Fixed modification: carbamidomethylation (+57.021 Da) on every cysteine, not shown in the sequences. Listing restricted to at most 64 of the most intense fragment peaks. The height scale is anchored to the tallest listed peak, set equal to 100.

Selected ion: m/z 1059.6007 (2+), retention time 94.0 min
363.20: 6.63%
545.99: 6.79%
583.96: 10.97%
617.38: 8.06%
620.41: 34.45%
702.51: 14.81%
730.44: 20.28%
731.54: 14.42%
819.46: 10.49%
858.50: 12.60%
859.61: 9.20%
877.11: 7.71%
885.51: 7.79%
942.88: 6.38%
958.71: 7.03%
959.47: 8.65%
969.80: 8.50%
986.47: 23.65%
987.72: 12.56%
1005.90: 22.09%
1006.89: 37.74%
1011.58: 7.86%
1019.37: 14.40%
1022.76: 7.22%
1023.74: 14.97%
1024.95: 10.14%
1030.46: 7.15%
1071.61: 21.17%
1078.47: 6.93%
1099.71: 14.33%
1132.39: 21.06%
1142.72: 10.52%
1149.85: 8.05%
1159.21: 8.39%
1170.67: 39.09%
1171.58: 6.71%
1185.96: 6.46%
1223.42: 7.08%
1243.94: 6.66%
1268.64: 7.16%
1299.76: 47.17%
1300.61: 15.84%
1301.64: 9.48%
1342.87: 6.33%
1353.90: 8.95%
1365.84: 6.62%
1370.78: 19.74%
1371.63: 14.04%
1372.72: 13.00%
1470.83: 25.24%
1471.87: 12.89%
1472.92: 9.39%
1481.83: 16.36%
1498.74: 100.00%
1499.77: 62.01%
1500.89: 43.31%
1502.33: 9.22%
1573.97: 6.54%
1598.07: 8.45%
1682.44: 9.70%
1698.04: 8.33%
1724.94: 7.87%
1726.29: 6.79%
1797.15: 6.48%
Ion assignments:
| m/z | ion |
|---|---|
| 620.41 | y6 |
| 819.46 | y8 |
| 1019.37 | y10 |
| 1132.39 | y11 |
| 942.88 | y18++ |
| 617.38 | b6 |
| 730.44 | b7 |
| 858.50 | b8 |
| 986.47 | b9 |
| 1099.71 | b10 |
| 1170.67 | b11 |
| 1299.76 | b12 |
| 1370.78 | b13 |
| 1498.74 | b14 |
| 1724.94 | b16 |
| 1481.83 | b14-NH3 |
| 702.51 | a7 |
| 958.71 | a9 |
| 1071.61 | a10 |
| 1142.72 | a11 |
| 1342.87 | a13 |
| 1470.83 | a14 |
| 1171.58 | b11 isotope |
| 1300.61 | b12 isotope |
| 1371.63 | b13 isotope |
| 1499.77 | b14 isotope |
Interpretation: R(+6)ALQAAIQQLAEAQPEATAK(+4) - 0.99
Modifications: a heavy SILAC label on R1 and a SILAC label on K20; Matched intensity: 59%; Bonds covered: 11 of 19; Protein match: Stalled ribosome sensor GCN1 (GCN1, Q92616); Protein positions: 68-87; Residues whose order the peaks leave open: R1-A2, L3-A6, P15-E16, A17-K20

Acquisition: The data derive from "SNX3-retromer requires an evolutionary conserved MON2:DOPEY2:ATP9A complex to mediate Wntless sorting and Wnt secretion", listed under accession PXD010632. Sample origin: Homo sapiens. The study identifies interaction partners of the retromer-associated sorting nexin SNX3 in human cells to understand how SNX3-retromer sorts the Wnt chaperone Wntless. GFP, GFP-SNX3 and GFP-SNX12 expressing RPE-1 cells were SILAC-labelled, immunoisolated with GFP traps, pooled and analysed together in one multiplexed LC-MS/MS dataset. The protease used was trypsin. The peptide ions were fragmented by CID; the mass spectrometer was LTQ Orbitrap Velos. Low-resolution MS/MS; allow 0.5 m/z on fragment masses.